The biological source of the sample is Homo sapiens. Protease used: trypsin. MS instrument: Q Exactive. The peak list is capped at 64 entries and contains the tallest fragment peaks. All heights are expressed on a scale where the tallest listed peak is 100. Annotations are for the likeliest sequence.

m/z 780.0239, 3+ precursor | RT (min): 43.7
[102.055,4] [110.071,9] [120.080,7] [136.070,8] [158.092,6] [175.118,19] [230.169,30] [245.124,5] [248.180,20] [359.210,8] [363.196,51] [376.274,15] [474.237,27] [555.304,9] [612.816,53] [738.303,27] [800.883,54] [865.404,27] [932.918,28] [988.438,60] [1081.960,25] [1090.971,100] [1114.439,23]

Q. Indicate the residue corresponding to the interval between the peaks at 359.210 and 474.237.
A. The separation is 115.027, consistent with aspartate (D) at residue mass 115.027.

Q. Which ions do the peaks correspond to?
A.
* 175.118 = y1 +R
* 363.196 = y3 +TS
* 738.303 = y6 +EMD
* 1114.439 = y9 +NFD
* 932.918 = y13²⁺
* 359.210 = b1 +(tmt)-E
* 474.237 = b2 +D
* 555.304 = b5²⁺ +MFK(tmt)
* 612.816 = b6²⁺ +D
* 800.883 = b9²⁺ +NFD
* 865.404 = b10²⁺ +E
* 988.438 = b12²⁺ +MD
* 158.092 = y1-NH3
* 245.124 = y2-NH3
* 102.055 = Imm-E
* 120.080 = Imm-F
* 230.169 = tag ion

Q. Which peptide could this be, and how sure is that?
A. (tmt)-EDMFK(tmt)DNFDEMDTSR (confidence 99%)